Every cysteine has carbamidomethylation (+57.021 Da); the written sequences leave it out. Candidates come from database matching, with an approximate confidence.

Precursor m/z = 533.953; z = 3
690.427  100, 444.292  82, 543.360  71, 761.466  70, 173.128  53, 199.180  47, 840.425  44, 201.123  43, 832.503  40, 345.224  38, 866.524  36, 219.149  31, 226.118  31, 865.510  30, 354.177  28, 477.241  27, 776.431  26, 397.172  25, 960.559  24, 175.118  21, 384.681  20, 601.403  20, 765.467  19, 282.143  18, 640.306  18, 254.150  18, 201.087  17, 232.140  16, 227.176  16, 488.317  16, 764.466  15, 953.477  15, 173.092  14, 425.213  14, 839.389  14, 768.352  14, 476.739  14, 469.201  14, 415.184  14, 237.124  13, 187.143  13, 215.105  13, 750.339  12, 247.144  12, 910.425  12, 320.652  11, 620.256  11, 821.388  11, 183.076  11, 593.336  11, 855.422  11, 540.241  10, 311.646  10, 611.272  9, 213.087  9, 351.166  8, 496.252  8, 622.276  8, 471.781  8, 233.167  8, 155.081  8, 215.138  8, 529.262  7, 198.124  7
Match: EAVDPQQAAFVVIGR
Reliability: 0.99
Other possibilities: n/a
Mods: none | Chemical formula: C71H114N20O22 | Monoisotopic mass: 1598.8417 Da | Explained intensity: 55% | Backbone bonds with an ion: 11 of 14 | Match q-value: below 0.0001 | Organism: Cricetulus griseus | Observed mass: 1598.837 Da
Fragment annotation:
y1	175.118
y2	232.140
y3	345.224
y4	444.292
y5	543.360
y6	690.427
y7	761.466
y8	832.503
y9	960.559
y11++	593.336
b2	201.087
b4	415.184
b7	768.352
b8	839.389
b9	910.425
b2-H2O	183.076
b3-H2O	282.143
b4-H2O	397.172
b6-H2O	622.276
b7-H2O	750.339
a2	173.092
int. PQ-CO	198.124
int. DP	213.087
int. FV-CO	219.149
int. PQ	226.118
int. FV	247.144
int. PQQ	354.177
int. PQQA	425.213
int. DPQQ	469.201
int. PQQAA	496.252

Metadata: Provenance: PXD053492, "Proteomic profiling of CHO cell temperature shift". The sample was taken from Cricetulus griseus. Proteins were proteolysed with trypsin. The mass spectrometer used was Orbitrap Eclipse, with HCD as the fragmentation method.